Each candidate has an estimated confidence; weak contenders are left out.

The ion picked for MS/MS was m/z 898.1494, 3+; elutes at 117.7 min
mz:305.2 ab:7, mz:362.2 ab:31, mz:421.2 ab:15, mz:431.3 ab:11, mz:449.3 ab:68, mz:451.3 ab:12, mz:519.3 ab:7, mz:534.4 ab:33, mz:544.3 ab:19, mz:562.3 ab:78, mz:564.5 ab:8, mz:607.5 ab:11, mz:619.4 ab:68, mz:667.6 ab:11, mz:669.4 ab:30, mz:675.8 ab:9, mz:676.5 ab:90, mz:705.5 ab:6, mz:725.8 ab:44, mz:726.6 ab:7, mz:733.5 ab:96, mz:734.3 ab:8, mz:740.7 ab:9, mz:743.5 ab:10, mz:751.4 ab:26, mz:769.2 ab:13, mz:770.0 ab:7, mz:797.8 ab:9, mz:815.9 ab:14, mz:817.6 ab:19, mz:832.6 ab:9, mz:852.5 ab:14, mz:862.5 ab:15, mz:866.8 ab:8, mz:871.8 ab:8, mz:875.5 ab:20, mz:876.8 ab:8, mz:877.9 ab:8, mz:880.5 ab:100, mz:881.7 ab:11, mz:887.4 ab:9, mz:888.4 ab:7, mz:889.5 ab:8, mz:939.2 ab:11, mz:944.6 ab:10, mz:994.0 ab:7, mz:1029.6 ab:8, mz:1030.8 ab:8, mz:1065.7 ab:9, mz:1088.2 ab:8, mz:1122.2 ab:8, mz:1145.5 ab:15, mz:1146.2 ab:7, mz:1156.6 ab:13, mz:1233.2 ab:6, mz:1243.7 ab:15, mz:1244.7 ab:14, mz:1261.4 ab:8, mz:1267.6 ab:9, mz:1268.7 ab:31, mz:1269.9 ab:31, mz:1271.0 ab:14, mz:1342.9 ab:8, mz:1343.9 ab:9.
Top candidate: [+304.2071]-VDINAPDVDVHGPDWH[+57.0215]LK[+304.2071] (0.50) / [+304.2071]-VDINAPDVDVH[+57.0215]GPDWHLK[+304.2071] (0.15) / [+304.2071]-VDINAPDVDVHGPD[+57.0215]WHLK[+304.2071] (0.10) / something unlisted (0.25)
Localization is not certain.
Peaks accounted for for the first candidate:
- 451.3: y(1)
- 564.5: y(2)
- 944.6: y(4)
- 1156.6: y(6)
- 607.5: y(7)++
- 675.8: y(8)++
- 832.6: y(11)++
- 1145.5: y(17)++
- 519.3: b(2)
- 1029.6: b(7)
- 1243.7: b(9)
- 1342.9: b(10)
- 740.7: b(11)++
- 769.2: b(12)++
- 725.8: y(9)++ or y(16)+++
- 817.6: b(13)++ or b(5)
- 1244.7: b(9) 13C

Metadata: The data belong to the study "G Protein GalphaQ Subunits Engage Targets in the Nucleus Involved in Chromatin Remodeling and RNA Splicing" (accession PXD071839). Organism of origin: Homo sapiens. Experimental condition: strain: HEK293A; material: cells; extract: streptavidin pulldown of biotinylated proteins; multiplexed conditions: Galphaq(Q209L)-TurboID, Galphaq(wild type)-TurboID, TurboID-CaaX control. enzyme=trypsin. The instrument was Orbitrap Fusion, and the fragmentation method was CID. Fragments were measured at unit resolution, so match them within 0.5 m/z.